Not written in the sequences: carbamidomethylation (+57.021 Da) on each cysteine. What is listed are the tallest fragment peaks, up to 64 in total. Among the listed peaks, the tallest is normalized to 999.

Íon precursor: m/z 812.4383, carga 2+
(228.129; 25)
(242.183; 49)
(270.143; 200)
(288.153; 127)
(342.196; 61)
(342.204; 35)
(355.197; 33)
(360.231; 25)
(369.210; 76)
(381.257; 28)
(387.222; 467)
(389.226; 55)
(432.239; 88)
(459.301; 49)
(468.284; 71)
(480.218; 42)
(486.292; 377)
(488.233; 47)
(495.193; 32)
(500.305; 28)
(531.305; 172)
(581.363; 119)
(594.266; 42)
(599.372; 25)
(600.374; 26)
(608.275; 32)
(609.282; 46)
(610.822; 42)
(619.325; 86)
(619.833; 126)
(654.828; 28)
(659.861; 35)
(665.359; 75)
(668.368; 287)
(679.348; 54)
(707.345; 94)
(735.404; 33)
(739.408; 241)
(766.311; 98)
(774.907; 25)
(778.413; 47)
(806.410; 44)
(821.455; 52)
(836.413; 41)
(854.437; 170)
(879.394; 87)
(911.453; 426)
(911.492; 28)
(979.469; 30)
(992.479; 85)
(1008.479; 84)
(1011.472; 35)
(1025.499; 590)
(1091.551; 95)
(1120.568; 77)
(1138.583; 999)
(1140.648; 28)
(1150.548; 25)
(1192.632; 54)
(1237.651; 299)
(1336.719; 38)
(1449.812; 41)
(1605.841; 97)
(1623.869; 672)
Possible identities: {"SSIVVLNGDAHVGDLK": "99%"}
Chemical formula: C70H118N20O24
Monoisotopic mass: 1622.8628 Da
Matched intensity: 76%
Bonds covered: 11 of 15
Measured neutral mass: 1622.862 Da
Peak labels:
(228.129; 25) (?)
(242.183; 49) (?)
(270.143; 200) (b3-H2O)
(288.153; 127) (b3)
(342.196; 61) (?)
(342.204; 35) (?)
(355.197; 33) (?)
(360.231; 25) (?)
(369.210; 76) (b4-H2O)
(381.257; 28) (?)
(387.222; 467) (b4)
(389.226; 55) (?)
(432.239; 88) (y4)
(459.301; 49) (?)
(468.284; 71) (b5-H2O)
(480.218; 42) (?)
(486.292; 377) (b5)
(488.233; 47) (?)
(495.193; 32) (?)
(500.305; 28) (?)
(531.305; 172) (y5)
(581.363; 119) (b6-H2O)
(594.266; 42) (?)
(599.372; 25) (b6)
(600.374; 26) (?)
(608.275; 32) (?)
(609.282; 46) (?)
(610.822; 42) (y12-NH3++)
(619.325; 86) (y12++)
(619.833; 126) (?)
(654.828; 28) (?)
(659.861; 35) (y13-H2O++)
(665.359; 75) (?)
(668.368; 287) (y6)
(679.348; 54) (?)
(707.345; 94) (?)
(735.404; 33) (?)
(739.408; 241) (y7)
(766.311; 98) (?)
(774.907; 25) (?)
(778.413; 47) (?)
(806.410; 44) (?)
(821.455; 52) (?)
(836.413; 41) (y8-H2O)
(854.437; 170) (y8)
(879.394; 87) (?)
(911.453; 426) (y9)
(911.492; 28) (?)
(979.469; 30) (?)
(992.479; 85) (?)
(1008.479; 84) (y10-NH3)
(1011.472; 35) (?)
(1025.499; 590) (y10)
(1091.551; 95) (?)
(1120.568; 77) (y11-H2O)
(1138.583; 999) (y11)
(1140.648; 28) (?)
(1150.548; 25) (?)
(1192.632; 54) (b12)
(1237.651; 299) (y12)
(1336.719; 38) (y13)
(1449.812; 41) (y14)
(1605.841; 97) (?)
(1623.869; 672) (parent)

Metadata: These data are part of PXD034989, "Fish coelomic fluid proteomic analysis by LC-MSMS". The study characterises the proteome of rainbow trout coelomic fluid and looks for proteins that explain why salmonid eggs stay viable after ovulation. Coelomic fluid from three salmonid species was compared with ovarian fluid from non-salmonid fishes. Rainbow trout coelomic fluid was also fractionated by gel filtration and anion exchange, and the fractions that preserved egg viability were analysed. Enzyme: trypsin. Acquired on timsTOF Pro.